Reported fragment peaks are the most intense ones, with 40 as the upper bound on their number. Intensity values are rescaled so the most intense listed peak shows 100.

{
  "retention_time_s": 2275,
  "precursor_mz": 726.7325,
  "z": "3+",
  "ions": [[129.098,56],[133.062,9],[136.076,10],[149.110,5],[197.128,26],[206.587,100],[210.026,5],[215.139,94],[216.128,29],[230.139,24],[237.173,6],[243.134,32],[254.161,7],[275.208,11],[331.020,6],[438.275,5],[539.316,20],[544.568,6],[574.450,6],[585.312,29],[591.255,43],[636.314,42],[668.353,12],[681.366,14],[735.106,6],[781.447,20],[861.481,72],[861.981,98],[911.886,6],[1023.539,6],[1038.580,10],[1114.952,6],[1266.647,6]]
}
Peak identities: 275.208 y2 +KK; 438.275 y3 +Y; 539.316 y4 +T; 668.353 y5 +E; 781.447 y6 +I; 1038.580 y9 +GSI; 861.481 y15++; 243.134 b2 +EI; 1023.539 b9-H2O; 1266.647 b12-H2O; 215.139 a2; 585.312 internal-PRPYA; 136.076 immonium Y; 861.981 y15++ 13C
Ranking: {"EIVDPRPYAVGSIIETYKK": 0.90}
Matched intensity: 51%
Bonds covered: 8 of 18
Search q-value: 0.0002
Protein: CobW/HypB/UreG nucleotide-binding domain-containing protein (PF0547, Q8U3C3)
Protein's organism: Pyrococcus furiosus
Neutral mass: 2177.176 Da

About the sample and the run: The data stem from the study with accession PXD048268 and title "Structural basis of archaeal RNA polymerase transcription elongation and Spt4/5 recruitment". The sample was sourced from Pyrococcus furiosus. His-tag pulldown on MagneHis beads from lysed cells, acetone precipitation, SDS-PAGE with 23 gel slices, in-gel trypsin digestion, C18 nanoLC, Q Exactive HF DDA Top30; Mascot-merged results per lane. Recorded for this sample: strain: HisOnly; material: His-tag affinity eluate from cell lysate; genotype: plasmid expressing 6xHis-tag only; treatment: pulldown bait: His-tag only (control); time: 12 hours growth; medium: half-strength SME with yeast extract, peptone, pyruvate; setting: 95 °C, anaerobic. The protease used was trypsin. MS instrument: Q Exactive HF.